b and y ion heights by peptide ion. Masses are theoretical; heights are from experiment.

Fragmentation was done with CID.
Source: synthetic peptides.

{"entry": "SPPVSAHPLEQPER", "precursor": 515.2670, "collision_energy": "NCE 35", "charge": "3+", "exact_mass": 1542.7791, "mz_values": [185.092,434.730,582.294,631.828,676.341,680.354,868.452], "intensity_values": [0.040,0.040,0.040,0.050,0.010,1.000,0.010], "ion": ["b2","y7(2+)","y10(2+)","y11(2+)","b7","y12(2+)","y7"]}

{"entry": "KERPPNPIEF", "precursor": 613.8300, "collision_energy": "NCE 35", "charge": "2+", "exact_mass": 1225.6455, "mz_values": [258.145,295.129,361.701,410.227,414.246,466.769,505.266,531.291,722.394,813.414,819.447,932.531,969.515,1061.574,1098.558], "intensity_values": [0.020,0.040,0.140,0.080,0.140,0.610,0.150,1.000,0.310,0.150,0.020,0.200,0.080,0.030,0.110], "ion": ["b2","y2","b6(2+)","b7(2+)","b3","b8(2+)","y4","b9(2+)","b6","y7","b7","b8","y8","b9","y9"]}

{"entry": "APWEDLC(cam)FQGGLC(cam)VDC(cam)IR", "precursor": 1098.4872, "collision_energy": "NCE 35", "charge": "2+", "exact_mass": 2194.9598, "mz_values": [355.176,448.234,484.219,563.261,589.276,599.246,662.329,712.330,822.360,856.881,872.361,921.403,935.444,992.465,1014.442,1019.429,1049.487,1062.969,1147.488,1177.545,1204.509,1261.531,1324.614,1374.615,1484.644,1534.645,1597.728,1633.714,1712.755,1748.741,1841.798], "intensity_values": [0.020,0.160,0.060,0.210,0.010,0.080,0.130,0.100,0.470,0.020,0.120,0.020,0.110,0.290,0.140,0.110,1.000,0.140,0.210,0.330,0.080,0.040,0.460,0.150,0.450,0.060,0.210,0.090,0.150,0.090,0.080], "ion": ["b3","y3","b4","y4","y10(2+)","b5","y5","b6","y6","y14(2+)","b7","y15(2+)","y7","y8","y16(2+)","b8","y9","y17(2+)","b9","y10","b10","b11","y11","b12","y12","b13","y13","b14","y14","b15","y15"]}

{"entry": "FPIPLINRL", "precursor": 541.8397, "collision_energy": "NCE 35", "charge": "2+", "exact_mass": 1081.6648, "mz_values": [245.128,358.213,363.237,402.246,419.779,468.305,476.292,515.330,628.414,725.467,838.551], "intensity_values": [0.160,0.170,0.120,0.030,0.130,0.040,0.020,0.030,0.030,1.000,0.090], "ion": ["b2","b3","y6(2+)","y3","y7(2+)","y8(2+)","b8(2+)","y4","y5","y6","y7"]}

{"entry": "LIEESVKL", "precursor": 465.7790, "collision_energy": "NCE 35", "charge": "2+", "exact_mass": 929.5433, "mz_values": [227.175,260.197,356.218,359.265,400.232,409.237,446.297,485.261,572.293,575.340,671.361,704.383,799.456,817.467], "intensity_values": [0.280,0.070,0.050,0.020,0.070,0.030,0.060,0.030,0.020,0.120,0.130,1.000,0.120,0.050], "ion": ["b2","y2","b3","y3","b7(2+)","y7(2+)","y4","b4","b5","y5","b6","y6","b7","y7"]}

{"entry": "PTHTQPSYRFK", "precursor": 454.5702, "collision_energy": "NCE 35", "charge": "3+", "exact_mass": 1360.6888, "mz_values": [147.113,199.108,219.111,283.140,294.181,307.176,331.666,336.167,375.182,399.219,437.214,450.282,513.772,534.765,565.273,582.301,608.299,613.346,632.825,700.378,797.430], "intensity_values": [0.032,0.190,0.048,0.238,0.032,0.016,0.032,0.063,0.063,1.000,0.254,0.032,0.286,0.048,0.238,0.825,0.206,0.127,0.444,0.063,0.317], "ion": ["y1","b2","b4(2+)","b5(2+)","y2","y4(2+)","b6(2+)","b3","b7(2+)","y6(2+)","b4","y3","y8(2+)","b9(2+)","b5","y9(2+)","b10(2+)","y4","y10(2+)","y5","y6"]}

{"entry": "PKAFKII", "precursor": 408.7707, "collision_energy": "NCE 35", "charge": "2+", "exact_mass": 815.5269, "mz_values": [132.102,226.155,245.186,286.681,296.197,297.192,343.223,360.244,373.281,444.261,520.349,572.355,591.386,685.440,719.481], "intensity_values": [0.100,0.480,0.230,0.070,0.010,0.090,1.000,0.270,0.090,0.100,0.120,0.420,0.980,0.310,0.110], "ion": ["y1","b2","y2","b5(2+)","y5(2+)","b3","b6(2+)","y6(2+)","y3","b4","y4","b5","y5","b6","y6"]}

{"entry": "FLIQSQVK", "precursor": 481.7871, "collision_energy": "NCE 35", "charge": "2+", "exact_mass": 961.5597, "mz_values": [147.113,246.181,261.160,351.711,374.240,408.253,461.272,502.302,589.330,702.414,717.393,815.499,816.461], "intensity_values": [0.020,0.020,0.460,0.090,0.130,0.010,0.170,0.050,0.370,1.000,0.020,0.040,0.070], "ion": ["y1","y2","b2","y6(2+)","y3","y7(2+)","y4","b4","y5","y6","b6","y7","b7"]}

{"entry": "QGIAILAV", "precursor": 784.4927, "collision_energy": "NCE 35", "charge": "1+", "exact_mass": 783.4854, "mz_values": [299.171,370.208,415.292,483.293,486.329,596.377,599.413,656.434,667.414], "intensity_values": [0.030,0.130,0.050,0.320,0.030,0.530,0.020,0.010,1.000], "ion": ["b3","b4","y4","b5","y5","b6","y6","y7","b7"]}

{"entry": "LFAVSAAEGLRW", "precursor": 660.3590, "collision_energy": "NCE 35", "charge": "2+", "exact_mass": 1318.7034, "mz_values": [205.097,261.160,332.197,361.198,401.714,431.265,445.230,474.282,518.297,530.283,531.304,558.314,589.334,603.817,731.383,789.414,802.421,846.436,889.453,959.520,988.521,1059.558,1115.621], "intensity_values": [0.180,0.160,0.200,0.450,0.060,0.190,0.010,0.180,0.080,0.110,0.520,1.000,0.390,0.080,0.410,0.220,0.270,0.150,0.720,0.380,0.170,0.380,0.980], "ion": ["y1","b2","b3","y2","y7(2+)","b4","y8(2+)","y3","b5","y10(2+)","y4","b11(2+)","b6","y11(2+)","y6","b8","y7","b9","y8","b10","y9","y10","b11"]}

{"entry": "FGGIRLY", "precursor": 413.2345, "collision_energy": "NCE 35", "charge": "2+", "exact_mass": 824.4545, "mz_values": [182.081,205.097,262.119,295.165,311.190,322.698,339.700,375.203,451.266,531.304,564.350,621.372,644.388,678.393], "intensity_values": [0.170,0.440,0.130,0.080,0.020,0.050,0.010,0.100,0.420,0.100,0.120,1.000,0.290,0.730], "ion": ["y1","b2","b3","y2","y5(2+)","b6(2+)","y6(2+)","b4","y3","b5","y4","y5","b6","y6"]}